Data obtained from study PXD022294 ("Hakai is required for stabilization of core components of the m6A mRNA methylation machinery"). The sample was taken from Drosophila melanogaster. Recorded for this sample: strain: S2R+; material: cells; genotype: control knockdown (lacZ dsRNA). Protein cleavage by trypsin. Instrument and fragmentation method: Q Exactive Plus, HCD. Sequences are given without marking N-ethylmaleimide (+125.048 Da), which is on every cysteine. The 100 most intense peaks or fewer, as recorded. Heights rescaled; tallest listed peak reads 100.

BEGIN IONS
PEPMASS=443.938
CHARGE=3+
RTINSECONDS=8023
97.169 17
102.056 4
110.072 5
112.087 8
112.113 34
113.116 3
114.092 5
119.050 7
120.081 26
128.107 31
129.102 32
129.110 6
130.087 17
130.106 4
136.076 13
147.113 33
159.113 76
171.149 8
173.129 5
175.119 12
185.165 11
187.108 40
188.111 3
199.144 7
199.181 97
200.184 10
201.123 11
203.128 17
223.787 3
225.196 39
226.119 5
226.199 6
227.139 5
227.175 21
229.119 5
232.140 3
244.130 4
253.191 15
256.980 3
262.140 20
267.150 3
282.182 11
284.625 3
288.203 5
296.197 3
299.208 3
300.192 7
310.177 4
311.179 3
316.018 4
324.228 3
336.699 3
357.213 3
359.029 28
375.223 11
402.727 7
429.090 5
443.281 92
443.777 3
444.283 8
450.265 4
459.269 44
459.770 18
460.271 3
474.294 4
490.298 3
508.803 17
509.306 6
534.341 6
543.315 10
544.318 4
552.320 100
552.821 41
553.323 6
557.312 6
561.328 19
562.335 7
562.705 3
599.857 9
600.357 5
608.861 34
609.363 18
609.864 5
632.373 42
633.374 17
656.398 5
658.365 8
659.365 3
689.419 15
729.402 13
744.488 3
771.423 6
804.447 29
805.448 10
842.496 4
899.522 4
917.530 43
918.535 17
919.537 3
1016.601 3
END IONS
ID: LLSVLDKSVLDK
Est. probability: 99%
Modified residues: none; Calculated mass: 1328.7915 Da; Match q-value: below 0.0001; Observed mass: 1328.792 Da
Annotation:
y1: 147.113
y2: 262.140
y3: 375.223
y4: 474.294
y5: 561.328
y6: 689.419
y7: 804.447
y7++: 402.727
y8: 917.530
y8++: 459.269
y9: 1016.601
y9++: 508.803
y10++: 552.320
y11++: 608.861
b2: 227.175
y1-H2O: 129.102
y1-NH3: 130.087
y2-H2O: 244.130
y3-H2O: 357.213
y5-H2O: 543.315
y6-NH3++: 336.699
y8-H2O: 899.522
y8-H2O++: 450.265
y11-H2O++: 599.857
b3-H2O: 296.197
a2: 199.181
internal-SV-CO: 159.113
internal-LS-CO: 173.129
internal-SV: 187.108
internal-LS: 201.123
internal-LD: 229.119
internal-LSV-H2O: 282.182
internal-LSV: 300.192
y1-H2O M+1: 130.106
internal-SV M+1: 188.111
a2 M+1: 200.184
y8++ M+1: 459.770
y8++ M+2: 460.271
y9++ M+1: 509.306
y5-H2O M+1: 544.318
y10++ M+1: 552.821
y10++ M+2: 553.323
y5 M+1: 562.335
y11-H2O++ M+1: 600.357
y11++ M+1: 609.363
y11++ M+2: 609.864
y7 M+1: 805.448
y8 M+1: 918.535
y8 M+2: 919.537